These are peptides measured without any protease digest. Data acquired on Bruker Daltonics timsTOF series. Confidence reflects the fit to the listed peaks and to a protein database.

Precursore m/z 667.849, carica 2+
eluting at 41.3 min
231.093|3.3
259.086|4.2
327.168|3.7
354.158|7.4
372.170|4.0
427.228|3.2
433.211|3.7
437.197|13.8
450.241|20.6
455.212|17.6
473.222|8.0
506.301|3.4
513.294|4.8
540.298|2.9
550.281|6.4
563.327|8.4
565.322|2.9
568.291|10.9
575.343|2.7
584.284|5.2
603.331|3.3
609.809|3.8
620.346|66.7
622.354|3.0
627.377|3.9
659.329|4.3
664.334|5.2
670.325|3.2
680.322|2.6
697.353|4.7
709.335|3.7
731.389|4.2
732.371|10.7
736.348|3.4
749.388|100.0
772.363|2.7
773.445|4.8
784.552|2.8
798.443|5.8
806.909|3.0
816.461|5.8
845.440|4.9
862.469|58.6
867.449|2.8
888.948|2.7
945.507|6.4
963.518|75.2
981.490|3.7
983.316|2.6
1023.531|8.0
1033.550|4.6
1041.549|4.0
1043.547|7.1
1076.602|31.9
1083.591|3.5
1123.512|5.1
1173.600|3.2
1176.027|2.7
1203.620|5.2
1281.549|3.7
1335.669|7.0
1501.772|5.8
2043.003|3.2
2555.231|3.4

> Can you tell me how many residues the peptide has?
Length: 11 residues.

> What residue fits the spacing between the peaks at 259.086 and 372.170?
It works out to 113.084, which fits leucine or isoleucine (L/I) (residue mass 113.084).

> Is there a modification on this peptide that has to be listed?
Modifications to report: none.

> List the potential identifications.
EELTLEGIRQF
How sure: high

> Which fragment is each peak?
- a2, 231.093
- b2, 259.086
- b3-H2O, 354.158
- b3, 372.170
- y3-NH3, 433.211
- y3, 450.241
- b4-H2O, 455.212
- b4, 473.222
- y4, 563.327
- b5-H2O, 568.291
- y10++, 603.331
- y5, 620.346
- precursor-NH3++, 659.329
- y6-H2O, 731.389
- y6-NH3, 732.371
- y6, 749.388
- b7, 772.363
- y7-NH3, 845.440
- y7, 862.469
- b8-H2O, 867.449
- y8-H2O, 945.507
- y8, 963.518
- b9-H2O, 1023.531
- b9, 1041.549
- y9, 1076.602

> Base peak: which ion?
That peak, m/z 749.388, is y6: the last 6 residues (EGIRQF), charge 1+.

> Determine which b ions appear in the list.
b2, b3, b4, b7 and b9.